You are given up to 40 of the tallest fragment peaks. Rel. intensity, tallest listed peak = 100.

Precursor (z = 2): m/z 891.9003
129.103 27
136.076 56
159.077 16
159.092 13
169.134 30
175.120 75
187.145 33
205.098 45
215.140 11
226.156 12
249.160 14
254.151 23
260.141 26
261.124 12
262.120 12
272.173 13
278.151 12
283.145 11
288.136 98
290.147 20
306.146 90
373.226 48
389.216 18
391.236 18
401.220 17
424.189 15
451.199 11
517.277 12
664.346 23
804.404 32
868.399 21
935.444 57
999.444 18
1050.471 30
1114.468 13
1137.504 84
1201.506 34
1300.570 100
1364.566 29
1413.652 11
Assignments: 175.12 is y1, 290.15 is y2, 389.22 is y3, 517.28 is y4, 664.35 is y5, 868.40 is y7, 999.44 is y8, 1114.47 is y9, 1201.51 is y10, 1364.57 is y11, 205.10 is b2, 306.15 is b3, 804.40 is y7-64, 935.44 is y8-64, 1050.47 is y9-64, 1137.50 is y10-64, 1300.57 is y11-64, 1413.65 is y12-64, 288.14 is b3-18, 401.22 is b4-18, 278.15 is a3, 159.08 is internal GT, 187.15 is internal TI-28, 215.14 is internal TI, 136.08 is imm(Y)
Assignment: FGTIYSDMGM[Oxidation]FQVDR [probable, 95%]
Mods: oxidation on M10
Elemental formula: C78H115N19O25S2
Mass error: +6.0 ppm
Intensity explained: 77%
Observed mass: 1781.786 Da
Stretches of unproven order: F1-G2, G9-M10

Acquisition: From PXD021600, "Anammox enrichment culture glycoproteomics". Species listed for the study: Candidatus Kuenenia stuttgartensis and Candidatus Brocadia sapporoensis. Recorded for this sample: material: enrichment culture biomass. Proteolysis: trypsin. Instrument: Q Exactive, HCD.